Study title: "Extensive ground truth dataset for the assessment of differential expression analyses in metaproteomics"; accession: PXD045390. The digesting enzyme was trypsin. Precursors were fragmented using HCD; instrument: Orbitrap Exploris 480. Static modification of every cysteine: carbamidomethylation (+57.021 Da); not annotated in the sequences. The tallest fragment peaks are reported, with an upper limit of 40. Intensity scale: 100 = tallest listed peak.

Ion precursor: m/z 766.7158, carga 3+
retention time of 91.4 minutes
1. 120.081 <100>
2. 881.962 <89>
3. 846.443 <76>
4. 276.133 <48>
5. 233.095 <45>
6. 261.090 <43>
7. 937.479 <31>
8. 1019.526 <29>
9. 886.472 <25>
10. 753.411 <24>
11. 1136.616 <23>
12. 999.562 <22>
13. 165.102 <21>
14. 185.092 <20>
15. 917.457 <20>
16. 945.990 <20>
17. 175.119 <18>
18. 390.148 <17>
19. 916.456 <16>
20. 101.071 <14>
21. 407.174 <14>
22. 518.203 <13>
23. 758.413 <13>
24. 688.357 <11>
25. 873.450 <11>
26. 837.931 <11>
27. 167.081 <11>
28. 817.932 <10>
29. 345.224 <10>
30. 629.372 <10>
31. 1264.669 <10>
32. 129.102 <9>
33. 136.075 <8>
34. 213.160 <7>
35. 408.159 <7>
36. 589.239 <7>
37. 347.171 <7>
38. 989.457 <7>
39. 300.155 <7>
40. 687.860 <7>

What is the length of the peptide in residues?
The peptide is 20 residues long.

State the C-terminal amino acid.
R = arginine.

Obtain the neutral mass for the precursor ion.
With 1.00728 as the proton mass, (m/z − 1.00728) × 3 = 2297.126 Da.

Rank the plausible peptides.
{"EMFQAGELQQHLQENGIAVR": "99%"}

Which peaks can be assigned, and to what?
175.12 y1, 345.22 y3, 629.37 y6, 758.41 y7, 886.47 y8, 999.56 y9, 1136.62 y10, 1264.67 y11, 753.41 y13^2, 817.93 y14^2, 846.44 y15^2, 881.96 y16^2, 945.99 y17^2, 1019.53 y18^2, 261.09 b2, 408.16 b3, 687.86 y12-H2O^2, 688.36 y12-NH3^2, 837.93 y15-NH3^2, 873.45 y16-NH3^2, 937.48 y17-NH3^2, 390.15 b3-H2O, 518.20 b4-H2O, 589.24 b5-H2O, 233.10 a2, 276.13 int. FQ, 300.16 int. GEL, 347.17 int. FQA, 407.17 int. MFQ, 101.07 imm(Q), 120.08 imm(F)